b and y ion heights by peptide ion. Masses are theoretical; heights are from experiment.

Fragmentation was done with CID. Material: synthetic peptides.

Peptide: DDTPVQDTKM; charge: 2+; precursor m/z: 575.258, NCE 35
* 231.061 , 11 [b2]
* 278.153 , 15 [y2]
* 332.109 , 31 [b3]
* 361.181 , 1 [y6 2+]
* 379.201 , 15 [y3]
* 409.707 , 19 [y7 2+]
* 429.162 , 1 [b4]
* 460.231 , 39 [y8 2+]
* 494.228 , 23 [y4]
* 500.733 , 12 [b9 2+]
* 517.745 , 3 [y9 2+]
* 528.230 , 21 [b5]
* 622.286 , 30 [y5]
* 656.289 , 16 [b6]
* 721.355 , 4 [y6]
* 771.316 , 11 [b7]
* 818.408 , 100 [y7]
* 872.363 , 25 [b8]
* 919.455 , 17 [y8]
* 1000.458 , 37 [b9]
* 1034.482 , 1 [y9]

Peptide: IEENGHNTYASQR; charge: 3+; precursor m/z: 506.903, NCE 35
* 152.092 , 1 [y2 2+]
* 175.119 , 1 [y1]
* 195.608 , 1 [y3 2+]
* 231.127 , 1 [y4 2+]
* 243.134 , 28 [b2]
* 303.178 , 1 [y2]
* 312.659 , 1 [y5 2+]
* 340.654 , 3 [b6 2+]
* 363.182 , 1 [y6 2+]
* 372.177 , 3 [b3]
* 390.210 , 11 [y3]
* 397.675 , 3 [b7 2+]
* 420.204 , 2 [y7 2+]
* 448.199 , 7 [b8 2+]
* 461.247 , 30 [y4]
* 486.219 , 3 [b4]
* 517.244 , 4 [y9 2+]
* 529.731 , 6 [b9 2+]
* 543.241 , 1 [b5]
* 565.249 , 5 [b10 2+]
* 574.266 , 12 [y10 2+]
* 624.310 , 11 [y5]
* 638.787 , 100 [y11 2+]
* 672.794 , 1 [b12 2+]
* 680.300 , 2 [b6]
* 703.308 , 61 [y12 2+]
* 725.358 , 3 [y6]
* 794.343 , 1 [b7]
* 839.401 , 3 [y7]
* 895.390 , 2 [b8]
* 976.460 , 1 [y8]
* 1033.481 , 1 [y9]
* 1058.454 , 1 [b9]
* 1129.491 , 1 [b10]
* 1147.524 , 1 [y10]

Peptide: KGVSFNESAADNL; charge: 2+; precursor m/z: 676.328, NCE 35
* 246.145 , 15 [y2]
* 317.171 , 3 [b6 2+]
* 361.172 , 4 [y3]
* 432.209 , 26 [y4]
* 496.246 , 12 [b10 2+]
* 519.293 , 23 [b5]
* 590.278 , 12 [y6]
* 610.781 , 100 [b12 2+]
* 633.336 , 11 [b6]
* 719.321 , 2 [y7]
* 762.378 , 13 [b7]
* 849.410 , 15 [b8]
* 920.447 , 26 [b9]
* 991.484 , 31 [b10]
* 1067.464 , 8 [y10]
* 1106.511 , 14 [b11]
* 1166.532 , 4 [y11]

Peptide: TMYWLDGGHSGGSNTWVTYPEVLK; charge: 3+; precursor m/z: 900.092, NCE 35
* 359.265 , 3 [y3]
* 374.716 , 4 [y6 2+]
* 396.159 , 6 [b3]
* 425.239 , 2 [y7 2+]
* 488.308 , 3 [y4]
* 531.229 , 1 [b9 2+]
* 574.745 , 3 [b10 2+]
* 582.238 , 9 [b4]
* 585.361 , 36 [y5]
* 603.256 , 4 [b11 2+]
* 618.337 , 4 [y10 2+]
* 675.283 , 10 [b13 2+]
* 675.359 , 10 [y11 2+]
* 695.322 , 11 [b5]
* 718.875 , 8 [y12 2+]
* 732.304 , 12 [b14 2+]
* 747.385 , 9 [y13 2+]
* 748.424 , 41 [y6]
* 782.828 , 54 [b15 2+]
* 810.349 , 18 [b6]
* 819.412 , 12 [y15 2+]
* 849.472 , 100 [y7]
* 867.371 , 71 [b7]
* 875.868 , 42 [b16 2+]
* 887.942 , 11 [y16 2+]
* 916.452 , 48 [y17 2+]
* 924.392 , 4 [b8]
* 925.402 , 45 [b17 2+]
* 944.963 , 25 [y18 2+]
* 948.540 , 83 [y8]
* 975.926 , 9 [b18 2+]
* 1002.477 , 47 [y19 2+]
* 1059.019 , 18 [y20 2+]
* 1061.451 , 6 [b9]
* 1134.619 , 22 [y9]
* 1148.483 , 5 [b10]
* 1152.058 , 32 [y21 2+]
* 1170.505 , 4 [b21 2+]
* 1205.504 , 6 [b11]
* 1220.039 , 6 [b22 2+]
* 1235.667 , 14 [y10]
* 1262.526 , 8 [b12]
* 1349.558 , 6 [b13]
* 1349.710 , 6 [y11]
* 1436.742 , 2 [y12]
* 1463.601 , 2 [b14]
* 1550.785 , 1 [y14]
* 1564.649 , 5 [b15]
* 1750.728 , 1 [b16]

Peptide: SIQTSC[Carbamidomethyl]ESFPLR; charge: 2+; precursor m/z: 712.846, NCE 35
* 288.203 , 1 [y2]
* 329.182 , 11 [b3]
* 385.256 , 100 [y3]
* 430.230 , 9 [b4]
* 498.234 , 3 [y8 2+]
* 517.262 , 4 [b5]
* 532.324 , 40 [y4]
* 612.788 , 92 [y10 2+]
* 619.356 , 19 [y5]
* 669.330 , 2 [y11 2+]
* 677.292 , 5 [b6]
* 748.399 , 12 [y6]
* 806.335 , 7 [b7]
* 893.367 , 18 [b8]
* 908.429 , 29 [y7]
* 995.461 , 23 [y8]
* 1040.435 , 47 [b9]
* 1096.509 , 41 [y9]
* 1137.488 , 1 [b10]
* 1224.568 , 12 [y10]
* 1250.572 , 9 [b11]

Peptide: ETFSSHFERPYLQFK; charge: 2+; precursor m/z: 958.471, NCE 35
* 294.181 , 5 [y2]
* 422.240 , 6 [y3]
* 465.198 , 6 [b4]
* 476.274 , 4 [y7 2+]
* 483.204 , 6 [b8 2+]
* 535.324 , 18 [y4]
* 552.230 , 3 [b5]
* 561.254 , 3 [b9 2+]
* 609.781 , 6 [b10 2+]
* 614.330 , 3 [y9 2+]
* 682.859 , 21 [y10 2+]
* 689.289 , 31 [b6]
* 691.312 , 13 [b11 2+]
* 726.375 , 24 [y11 2+]
* 747.854 , 26 [b12 2+]
* 795.440 , 73 [y6]
* 811.884 , 86 [b13 2+]
* 836.357 , 45 [b7]
* 843.425 , 21 [y13 2+]
* 885.418 , 100 [b14 2+]
* 951.541 , 27 [y7]
* 965.400 , 6 [b8]
* 1080.584 , 53 [y8]
* 1121.501 , 81 [b9]
* 1218.554 , 8 [b10]
* 1227.652 , 91 [y9]
* 1364.711 , 30 [y10]
* 1381.617 , 13 [b11]
* 1451.743 , 17 [y11]
* 1494.701 , 36 [b12]
* 1622.760 , 41 [b13]

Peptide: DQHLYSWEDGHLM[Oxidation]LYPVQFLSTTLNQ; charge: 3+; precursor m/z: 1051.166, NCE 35
* 329.153 , 1 [b5 2+]
* 374.203 , 2 [y3]
* 381.152 , 1 [b3]
* 465.709 , 1 [b7 2+]
* 475.251 , 2 [y4]
* 494.236 , 1 [b4]
* 576.299 , 2 [y5]
* 616.254 , 1 [b10 2+]
* 657.299 , 2 [b5]
* 663.331 , 6 [y6]
* 684.784 , 1 [b11 2+]
* 741.326 , 2 [b12 2+]
* 744.331 , 1 [b6]
* 776.415 , 6 [y7]
* 871.386 , 23 [b14 2+]
* 923.483 , 6 [y8]
* 930.410 , 2 [b7]
* 952.917 , 100 [b15 2+]
* 989.509 , 3 [y17 2+]
* 1001.444 , 4 [b16 2+]
* 1047.022 , 1 [y18 2+]
* 1059.453 , 1 [b8]
* 1150.610 , 1 [y10]
* 1174.480 , 4 [b9]
* 1204.583 , 1 [y20 2+]
* 1247.663 , 31 [y11]
* 1248.099 , 31 [y21 2+]
* 1329.631 , 1 [y22 2+]
* 1368.560 , 1 [b11]
* 1386.173 , 1 [y23 2+]
* 1410.726 , 6 [y12]
* 1481.644 , 1 [b12]
* 1518.732 , 1 [y25 2+]
* 1523.810 , 1 [y13]
* 1628.680 , 1 [b13]
* 1670.846 , 1 [y14]
* 1741.764 , 1 [b14]
* 1783.930 , 1 [y15]
* 1904.827 , 3 [b15]